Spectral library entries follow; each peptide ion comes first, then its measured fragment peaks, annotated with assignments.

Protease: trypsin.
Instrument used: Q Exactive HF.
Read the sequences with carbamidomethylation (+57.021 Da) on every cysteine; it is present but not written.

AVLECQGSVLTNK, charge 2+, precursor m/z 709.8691
143.117 72 a2
147.112 31 y1
171.112 98 b2
175.118 56
185.164 49 internal VL-CO
187.143 7 internal LT-CO
201.122 7
213.158 8 internal VL
215.138 45 internal LT
243.133 63 internal LE
261.154 32 y2
284.195 27 b3
362.202 43 y3
403.162 7 internal LEC
475.286 33 y4
503.749 29 y9^2+
696.843 25
697.348 46
718.407 84 y7
846.463 24 y8
893.917 28
1006.495 100 y9
1135.535 58 y10
1136.524 7
1248.614 25 y11
Match probability: 99%

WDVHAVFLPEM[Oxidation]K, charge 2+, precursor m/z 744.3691
143.117 20 internal AV-CO
147.112 39 y1
157.133 16
169.096 7
171.112 13 internal AV
173.128 13
175.118 51
185.127 14
187.143 6
197.127 7
199.179 29
201.122 39
213.158 6
215.137 16
227.100 14 internal PE
229.117 14
230.149 16 y2-CH4SO
294.146 22 y2
302.111 15 b2
308.170 16 internal VHA
456.242 55 y4-CH4SO
512.280 6 y9-CH4SO^2+
520.241 100 y4
538.235 13 b4
544.280 18 y9^2+
609.272 36 b5
708.340 13 b6
712.369 25 precursor-CH4SO^2+
780.397 7 y6
802.437 37
855.406 20 b7
879.459 6 y7
886.499 26 y8-CH4SO
915.524 24
950.498 16 y8
967.511 6
968.494 43 b8
Match probability: 99%